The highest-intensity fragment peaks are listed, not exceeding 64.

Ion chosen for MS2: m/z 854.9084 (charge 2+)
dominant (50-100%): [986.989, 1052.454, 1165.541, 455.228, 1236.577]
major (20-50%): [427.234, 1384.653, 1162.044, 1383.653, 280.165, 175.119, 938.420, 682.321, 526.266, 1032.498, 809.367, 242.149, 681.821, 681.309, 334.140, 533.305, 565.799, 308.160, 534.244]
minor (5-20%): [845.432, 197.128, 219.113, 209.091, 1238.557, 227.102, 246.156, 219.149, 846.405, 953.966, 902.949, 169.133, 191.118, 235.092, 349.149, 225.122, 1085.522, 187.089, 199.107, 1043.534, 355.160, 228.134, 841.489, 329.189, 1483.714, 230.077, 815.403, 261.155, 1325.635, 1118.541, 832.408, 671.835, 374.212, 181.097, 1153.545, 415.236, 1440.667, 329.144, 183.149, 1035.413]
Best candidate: EPVFALNEQFC(+57.02)QAR
Confidence: firm, 99%
Chemical formula: C75H113N21O23S
Error: -1.0 ppm
Intensity explained: 41%
Cleavages seen: 12 of 13
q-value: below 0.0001
Taxon: Ruegeria pomeroyi
Measured neutral mass: 1707.802 Da
Residues the ladder does not order: E1-P2
Annotation:
y1 175.119
y2 246.156
y3 374.212
y4 534.244
y5 681.309
y6 809.367
y7 938.420
y8 1052.454
y9 1165.541
y10 1236.577
y11 1383.653
b2 227.102
b2-H2O 209.091
b3-H2O 308.160
b4-H2O 455.228
b5-H2O 526.266
a2 199.107
PVFA internal 415.236
y11+i 1384.653

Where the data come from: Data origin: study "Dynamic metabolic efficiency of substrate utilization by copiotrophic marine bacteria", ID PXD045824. Species in the dataset: Alteromonas macleodii and Ruegeria pomeroyi DSS-3. The sample: strain: DSS-3; material: cells; medium: glucose + acetate. Cleaved with trypsin. The instrument in this experiment was Orbitrap Fusion.